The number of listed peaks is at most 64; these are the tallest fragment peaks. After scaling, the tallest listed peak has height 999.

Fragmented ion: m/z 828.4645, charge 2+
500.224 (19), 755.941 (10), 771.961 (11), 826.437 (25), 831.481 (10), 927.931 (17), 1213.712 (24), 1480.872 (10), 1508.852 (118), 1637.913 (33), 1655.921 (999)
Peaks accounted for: {"826.44": "b8", "1213.71": "y11", "1480.87": "a14", "1508.85": "b14", "1655.92": "prec"}
Leading candidate: [+42.0106]-ATLDGINVKDIVKVE
Estimated probability: 60%
Competing matches: FHTGGTQKLRNLQR (prob. 10%)
Different peptides fit this precursor.
Neutral mass: 1654.914 Da

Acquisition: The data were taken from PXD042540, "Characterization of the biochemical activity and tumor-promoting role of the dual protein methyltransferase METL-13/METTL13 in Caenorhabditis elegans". The sample is from Caenorhabditis elegans. Cleavage enzyme: Glu-C.